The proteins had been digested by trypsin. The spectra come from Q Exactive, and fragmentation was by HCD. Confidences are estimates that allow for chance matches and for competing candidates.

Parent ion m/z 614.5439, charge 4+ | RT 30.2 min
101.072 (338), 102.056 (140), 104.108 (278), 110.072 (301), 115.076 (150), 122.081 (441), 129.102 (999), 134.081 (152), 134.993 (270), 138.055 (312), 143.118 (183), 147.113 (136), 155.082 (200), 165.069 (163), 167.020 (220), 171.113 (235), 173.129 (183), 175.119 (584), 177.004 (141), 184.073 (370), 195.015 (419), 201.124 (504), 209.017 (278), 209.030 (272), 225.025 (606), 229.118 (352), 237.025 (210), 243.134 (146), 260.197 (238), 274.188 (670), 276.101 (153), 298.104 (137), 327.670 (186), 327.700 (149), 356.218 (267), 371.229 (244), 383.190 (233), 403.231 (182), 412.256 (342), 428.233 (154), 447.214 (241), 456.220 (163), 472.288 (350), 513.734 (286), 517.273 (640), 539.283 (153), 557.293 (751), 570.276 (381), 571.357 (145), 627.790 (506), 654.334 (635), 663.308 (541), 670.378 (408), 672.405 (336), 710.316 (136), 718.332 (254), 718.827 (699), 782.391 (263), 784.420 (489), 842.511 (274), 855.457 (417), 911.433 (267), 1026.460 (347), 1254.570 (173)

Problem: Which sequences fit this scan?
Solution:
- KLEADINAM[Oxidation]QADLDEQHNEVR - 0.99

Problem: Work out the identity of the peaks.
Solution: 175.119 (y1), 274.188 (y2), 403.231 (y3), 517.273 (y4), 654.334 (y5), 327.670 (y5 2+), 782.391 (y6), 911.433 (y7), 456.220 (y7 2+), 1026.460 (y8), 513.734 (y8 2+), 570.276 (y9 2+), 1254.570 (y10), 627.790 (y10 2+), 663.308 (y11 2+), 371.229 (b3), 557.293 (b5), 670.378 (b6), 784.420 (b7), 855.457 (b8), 428.233 (b8 2+), 383.190 (y6-NH3 2+), 447.214 (y7-H2O 2+), 718.332 (y12-H2O 2+), 718.827 (y12-NH3 2+), 539.283 (b5-H2O), 201.124 (int DI-CO), 229.118 (int DI), 243.134 (int LE), 276.101 (int M[Oxidation]Q), 101.072 (immonium Q), 102.056 (immonium E), 110.072 (immonium H)

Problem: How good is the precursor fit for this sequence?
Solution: +0.8 ppm, based on a calculated m/z of 614.5434.

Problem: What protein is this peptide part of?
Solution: Paramyosin (A0A1I8JI03), residues 1755 to 1775 (other genes whose proteins hold it: 3).

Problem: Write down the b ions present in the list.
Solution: b3, b5, b6, b7 and b8.